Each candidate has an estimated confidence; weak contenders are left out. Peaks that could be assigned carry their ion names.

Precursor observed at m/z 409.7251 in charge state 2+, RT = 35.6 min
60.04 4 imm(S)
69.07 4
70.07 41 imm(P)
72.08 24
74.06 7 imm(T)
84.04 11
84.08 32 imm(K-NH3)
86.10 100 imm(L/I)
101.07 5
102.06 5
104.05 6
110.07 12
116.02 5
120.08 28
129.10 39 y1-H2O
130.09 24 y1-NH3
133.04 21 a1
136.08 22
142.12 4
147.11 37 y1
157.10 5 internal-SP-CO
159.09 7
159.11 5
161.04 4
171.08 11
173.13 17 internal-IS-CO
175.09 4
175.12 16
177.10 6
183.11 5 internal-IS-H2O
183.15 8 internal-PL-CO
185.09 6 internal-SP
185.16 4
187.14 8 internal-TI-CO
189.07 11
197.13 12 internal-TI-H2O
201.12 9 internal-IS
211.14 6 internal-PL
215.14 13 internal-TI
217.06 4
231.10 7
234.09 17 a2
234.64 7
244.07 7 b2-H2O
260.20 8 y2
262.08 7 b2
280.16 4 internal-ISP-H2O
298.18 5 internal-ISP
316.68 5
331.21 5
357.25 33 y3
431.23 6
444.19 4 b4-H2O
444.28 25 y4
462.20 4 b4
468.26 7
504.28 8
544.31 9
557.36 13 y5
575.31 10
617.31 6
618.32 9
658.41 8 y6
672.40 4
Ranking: {"C[Carbamidomethyl]TISPLK": "very high, 99%"}
Mass error: -1.4 ppm
Intensity explained: 65%
Source protein: Uncharacterized protein (MEDL_32011, A0A8S3SFH6)
Neutral mass: 817.436 Da
Order not shown by the fragments: none

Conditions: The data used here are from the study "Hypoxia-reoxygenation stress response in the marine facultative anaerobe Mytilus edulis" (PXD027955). The sample was obtained from Mytilus edulis. The study tests how isolated mitochondria of the blue mussel respond to acute hypoxia-reoxygenation stress (10 min anoxia then 15 min reoxygenation) compared with normoxic controls. Enriched mitochondrial phosphoproteins were analysed by label-free LC-MS/MS in five biological replicates per condition. Experimental condition: material: digestive gland mitochondria; extract: phosphoprotein enrichment; treatment: normoxic control. The peptides come from proteins digested with trypsin. Acquired on Q Exactive.